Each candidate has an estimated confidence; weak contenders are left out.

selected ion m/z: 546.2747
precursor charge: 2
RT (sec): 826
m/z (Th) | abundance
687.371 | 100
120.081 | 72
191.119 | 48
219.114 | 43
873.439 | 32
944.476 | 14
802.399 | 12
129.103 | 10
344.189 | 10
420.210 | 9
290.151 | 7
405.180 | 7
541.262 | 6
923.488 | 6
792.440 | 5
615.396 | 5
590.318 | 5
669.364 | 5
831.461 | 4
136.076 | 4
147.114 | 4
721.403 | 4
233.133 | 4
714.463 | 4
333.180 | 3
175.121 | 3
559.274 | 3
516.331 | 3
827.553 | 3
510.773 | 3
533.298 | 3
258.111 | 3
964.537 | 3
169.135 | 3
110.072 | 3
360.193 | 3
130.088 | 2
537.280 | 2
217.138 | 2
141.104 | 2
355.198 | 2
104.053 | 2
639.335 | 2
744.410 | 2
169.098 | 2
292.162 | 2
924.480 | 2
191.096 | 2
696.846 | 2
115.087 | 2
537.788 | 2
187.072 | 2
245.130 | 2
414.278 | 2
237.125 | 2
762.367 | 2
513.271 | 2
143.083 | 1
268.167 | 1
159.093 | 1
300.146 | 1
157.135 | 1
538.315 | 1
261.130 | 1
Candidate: FAADPGLSGEK
Probability: 0.99
Also possible: none in contention
Theoretical neutral mass: 1090.5295 Da
Explained intensity: 80%
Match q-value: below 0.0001
Observed mass: 1090.535 Da
Explained peaks:
ion	m/z
int(AA-CO)	115.087
imm(F)	120.081
y1-H2O	129.103
y1-NH3	130.088
int(AA)	143.083
y1	147.114
int(AD)	187.072
a2	191.119
b2	219.114
int(AAD)	258.111
int(PGL)	268.167
b3	290.151
y3	333.180
y7^2	344.189
int(PGLS)	355.198
b4	405.180
y4	420.210
y5	533.298
int(PGLSGE)	541.262
y6	590.318
y7-H2O	669.364
y7	687.371
y8	802.399
y9	873.439
y10	944.476

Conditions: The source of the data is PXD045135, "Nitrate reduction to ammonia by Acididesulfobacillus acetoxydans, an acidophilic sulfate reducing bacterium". Sample species: Acididesulfobacillus acetoxydans. The peptides come from proteins digested with trypsin. Spectra were acquired by HCD fragmentation; the instrument was Orbitrap Exploris 480.